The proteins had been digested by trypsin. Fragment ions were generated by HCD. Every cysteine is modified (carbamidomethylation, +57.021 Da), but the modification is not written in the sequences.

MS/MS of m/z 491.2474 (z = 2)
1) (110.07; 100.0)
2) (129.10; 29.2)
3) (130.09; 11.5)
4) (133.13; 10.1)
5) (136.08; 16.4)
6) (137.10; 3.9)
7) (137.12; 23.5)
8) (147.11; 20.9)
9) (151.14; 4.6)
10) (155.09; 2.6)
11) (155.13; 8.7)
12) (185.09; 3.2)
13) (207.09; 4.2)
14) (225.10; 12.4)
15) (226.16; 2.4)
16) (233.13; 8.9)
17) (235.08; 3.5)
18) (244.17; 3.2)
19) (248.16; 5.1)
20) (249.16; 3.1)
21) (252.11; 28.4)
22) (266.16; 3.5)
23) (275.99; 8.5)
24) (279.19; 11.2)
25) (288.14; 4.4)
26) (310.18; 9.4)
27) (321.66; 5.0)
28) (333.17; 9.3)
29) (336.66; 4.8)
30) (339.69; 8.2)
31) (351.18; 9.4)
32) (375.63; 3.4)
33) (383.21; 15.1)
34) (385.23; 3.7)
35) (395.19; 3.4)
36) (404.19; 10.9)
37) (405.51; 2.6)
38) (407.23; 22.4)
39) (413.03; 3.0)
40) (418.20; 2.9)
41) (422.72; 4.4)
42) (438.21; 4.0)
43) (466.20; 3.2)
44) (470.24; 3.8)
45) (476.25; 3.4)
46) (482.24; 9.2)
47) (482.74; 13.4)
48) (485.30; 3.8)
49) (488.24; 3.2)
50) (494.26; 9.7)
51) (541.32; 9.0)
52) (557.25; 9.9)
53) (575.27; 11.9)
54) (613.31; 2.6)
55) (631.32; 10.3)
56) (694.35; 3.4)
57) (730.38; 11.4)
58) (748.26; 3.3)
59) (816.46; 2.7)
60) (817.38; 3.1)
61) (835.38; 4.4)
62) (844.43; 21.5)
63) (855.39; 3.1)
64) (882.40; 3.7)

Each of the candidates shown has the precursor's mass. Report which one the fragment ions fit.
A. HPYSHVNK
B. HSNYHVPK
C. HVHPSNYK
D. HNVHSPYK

Option D: HNVHSPYK.

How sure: 99%
What each peak is:
mz,ion
110.07,H immonium
129.10,y1-H2O+
252.11,b2+
407.23,y3+
844.43,y7+
147.11,y1+
136.08,Y immonium
225.10,internal HS
575.27,b5+
130.09,y1-NH3+
730.38,y6+
631.32,y5+
557.25,b5-H2O+
494.26,y4+
310.18,y2+
351.18,b3+
333.17,b3-H2O+
482.24,parent-H2O++
336.66,b6++
288.14,b5++
835.38,b7+
422.72,y7++
207.09,internal HS-H2O
438.21,internal NVHS
235.08,b2-NH3+
476.25,y4-H2O+
185.09,internal SP
488.24,b4+
817.38,b7-H2O+
418.20,b7++
613.31,y5-H2O+